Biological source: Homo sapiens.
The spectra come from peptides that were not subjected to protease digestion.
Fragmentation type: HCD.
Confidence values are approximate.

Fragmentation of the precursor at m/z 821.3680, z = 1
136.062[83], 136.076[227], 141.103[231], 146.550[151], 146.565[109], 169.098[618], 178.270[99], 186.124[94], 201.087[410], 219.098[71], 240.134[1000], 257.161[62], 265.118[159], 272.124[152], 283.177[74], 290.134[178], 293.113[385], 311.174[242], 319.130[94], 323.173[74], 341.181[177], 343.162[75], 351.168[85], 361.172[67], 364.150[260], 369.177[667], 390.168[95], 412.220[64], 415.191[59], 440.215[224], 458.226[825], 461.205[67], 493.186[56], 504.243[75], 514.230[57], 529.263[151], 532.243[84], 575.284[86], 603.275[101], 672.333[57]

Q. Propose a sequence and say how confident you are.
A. {"YEAPAAEA": "99%"}

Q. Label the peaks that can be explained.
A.
| m/z | ion |
|---|---|
| 136.076 | immonium Y |
| 201.087 | y2-H2O |
| 219.098 | y2 |
| 240.134 | int. APA |
| 265.118 | a2 |
| 272.124 | y3-H2O |
| 290.134 | y3 |
| 293.113 | b2 |
| 311.174 | int. APAA |
| 343.162 | y4-H2O |
| 361.172 | y4 |
| 364.150 | b3 |
| 369.177 | int. EAPA |
| 440.215 | y5-H2O |
| 458.226 | y5 |
| 461.205 | b4 |
| 504.243 | a5 |
| 514.230 | b5-H2O |
| 529.263 | y6 |
| 532.243 | b5 |
| 575.284 | a6 |
| 603.275 | b6 |

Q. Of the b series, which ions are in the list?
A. b2, b3, b4, b5 and b6.

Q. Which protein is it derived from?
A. Diacylglycerol O-acyltransferase 1 (DGAT1, O75907), residues 481 to 488.

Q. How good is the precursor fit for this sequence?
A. The calculated m/z equals 821.3676; accordingly, the error equals +0.5 ppm.

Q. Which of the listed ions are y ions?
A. y2, y3, y4, y5 and y6.